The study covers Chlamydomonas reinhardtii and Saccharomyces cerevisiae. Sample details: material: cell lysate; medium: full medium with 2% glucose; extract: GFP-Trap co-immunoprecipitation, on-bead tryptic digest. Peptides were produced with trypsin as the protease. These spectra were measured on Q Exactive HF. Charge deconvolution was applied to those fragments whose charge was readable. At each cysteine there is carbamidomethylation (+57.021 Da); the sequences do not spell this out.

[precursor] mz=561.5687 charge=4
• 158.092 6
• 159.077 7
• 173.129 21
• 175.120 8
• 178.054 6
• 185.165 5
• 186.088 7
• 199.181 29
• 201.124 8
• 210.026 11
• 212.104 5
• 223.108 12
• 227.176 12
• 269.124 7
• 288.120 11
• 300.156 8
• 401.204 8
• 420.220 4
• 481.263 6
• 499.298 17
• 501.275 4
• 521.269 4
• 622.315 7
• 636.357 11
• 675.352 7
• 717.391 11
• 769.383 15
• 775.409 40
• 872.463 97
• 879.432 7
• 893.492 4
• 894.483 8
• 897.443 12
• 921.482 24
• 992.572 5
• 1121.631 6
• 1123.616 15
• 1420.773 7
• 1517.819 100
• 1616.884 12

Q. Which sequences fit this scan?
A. LLTGELVPNEGKVEKHPNLR, very high, 99%

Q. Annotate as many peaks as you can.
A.
y1-NH3	158.092
internal TG	159.077
y1	175.120
a2	199.181
internal PN	212.104
b2	227.176
internal TGE	288.120
internal GEL	300.156
internal LTGE	401.204
y4	499.298
y5	636.357
y7	893.492
y16-NH3++	921.482
y8	992.572
b11	1123.616
y12	1420.773
y13	1517.819
y14	1616.884